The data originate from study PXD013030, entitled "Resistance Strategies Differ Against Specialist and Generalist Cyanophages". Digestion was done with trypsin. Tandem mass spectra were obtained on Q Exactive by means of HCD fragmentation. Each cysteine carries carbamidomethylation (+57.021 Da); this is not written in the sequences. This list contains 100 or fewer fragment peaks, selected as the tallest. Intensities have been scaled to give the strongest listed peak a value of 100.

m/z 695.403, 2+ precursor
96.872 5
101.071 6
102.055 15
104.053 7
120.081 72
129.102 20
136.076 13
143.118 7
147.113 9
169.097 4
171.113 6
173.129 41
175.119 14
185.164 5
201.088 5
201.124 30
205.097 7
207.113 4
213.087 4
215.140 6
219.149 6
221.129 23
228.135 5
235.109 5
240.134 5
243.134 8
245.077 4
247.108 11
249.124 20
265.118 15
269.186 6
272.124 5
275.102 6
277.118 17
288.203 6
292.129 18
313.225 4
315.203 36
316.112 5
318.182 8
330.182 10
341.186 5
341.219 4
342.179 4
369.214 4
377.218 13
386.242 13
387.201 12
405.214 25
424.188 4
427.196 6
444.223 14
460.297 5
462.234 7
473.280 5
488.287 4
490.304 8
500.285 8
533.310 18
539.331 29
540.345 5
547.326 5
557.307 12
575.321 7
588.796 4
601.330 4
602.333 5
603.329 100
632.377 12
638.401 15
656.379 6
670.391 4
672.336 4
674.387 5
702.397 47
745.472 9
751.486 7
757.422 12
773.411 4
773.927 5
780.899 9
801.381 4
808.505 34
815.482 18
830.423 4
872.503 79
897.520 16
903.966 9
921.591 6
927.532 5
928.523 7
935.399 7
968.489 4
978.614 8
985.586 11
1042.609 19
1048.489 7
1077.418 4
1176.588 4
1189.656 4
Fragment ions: 175.119 = y1 | 288.203 = y2 | 603.329 = y5 | 702.397 = y6 | 815.482 = y7 | 872.503 = y8 | 985.586 = y9 | 1042.609 = y10 | 201.124 = b2 | 405.214 = b4 | 575.321 = b6 | 539.331 = y5-CH4SO | 638.401 = y6-CH4SO | 751.486 = y7-CH4SO | 808.505 = y8-CH4SO | 921.591 = y9-CH4SO | 978.614 = y10-CH4SO | 330.182 = b3-H2O | 387.201 = b4-H2O | 500.285 = b5-H2O | 557.307 = b6-H2O | 670.391 = b7-H2O | 173.129 = a2 | 377.218 = a4 | 547.326 = a6 | 143.118 = int. GL-CO | 169.097 = int. PA | 171.113 = int. GL | 205.097 = int. FG | 207.113 = int. SF-CO | 228.135 = int. GLG | 235.109 = int. SF | 292.129 = int. SFG | 318.182 = int. FGL | 341.219 = int. GLGL | 104.053 = immonium M | 120.081 = immonium F
Candidates, best first:
1. ISFGLGLVPAM(ox)LR [99%]
Intensity explained: 58% | Bonds covered: 9 of 12 | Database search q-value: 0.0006 | Neutral mass: 1388.791 Da